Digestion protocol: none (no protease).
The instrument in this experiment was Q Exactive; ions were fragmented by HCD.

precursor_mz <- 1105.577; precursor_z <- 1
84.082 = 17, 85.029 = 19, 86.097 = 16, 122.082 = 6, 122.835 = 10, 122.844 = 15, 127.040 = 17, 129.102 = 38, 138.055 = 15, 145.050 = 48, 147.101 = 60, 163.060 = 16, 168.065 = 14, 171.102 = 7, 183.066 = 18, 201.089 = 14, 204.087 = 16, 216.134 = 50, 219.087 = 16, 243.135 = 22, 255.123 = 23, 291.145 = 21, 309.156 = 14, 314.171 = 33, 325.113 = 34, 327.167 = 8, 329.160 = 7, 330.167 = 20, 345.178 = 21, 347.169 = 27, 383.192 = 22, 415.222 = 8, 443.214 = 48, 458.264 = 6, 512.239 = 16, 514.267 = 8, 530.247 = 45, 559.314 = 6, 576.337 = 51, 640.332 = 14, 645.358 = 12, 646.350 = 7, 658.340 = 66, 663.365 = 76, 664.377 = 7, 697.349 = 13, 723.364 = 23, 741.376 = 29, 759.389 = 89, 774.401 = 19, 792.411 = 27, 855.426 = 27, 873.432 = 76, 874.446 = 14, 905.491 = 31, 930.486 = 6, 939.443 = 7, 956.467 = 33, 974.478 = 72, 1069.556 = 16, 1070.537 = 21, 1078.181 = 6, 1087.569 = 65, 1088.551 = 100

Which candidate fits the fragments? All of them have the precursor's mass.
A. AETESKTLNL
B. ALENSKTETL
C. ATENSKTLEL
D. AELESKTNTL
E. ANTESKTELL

AELESKTNTL, candidate D.

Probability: 0.99
Fragment assignments:
84.082	imm K-NH3
86.097	imm L/I
201.089	b2
216.134	int(SK)
243.135	int(EL)
314.171	b3
327.167	int(ESK-H2O)
330.167	int(LES)
345.178	int(ESK)
415.222	a4
443.214	b4
458.264	int(LESK)
512.239	b5-H2O
530.247	b5
559.314	y5-NH3
576.337	y5
640.332	b6-H2O
645.358	y6-H2O
658.340	b6
663.365	y6
741.376	b7-H2O
759.389	b7
774.401	y7-H2O
792.411	y7
855.426	b8-H2O
873.432	b8
905.491	y8
956.467	b9-H2O
974.478	b9
1087.569	precursor-H2O
1088.551	precursor-NH3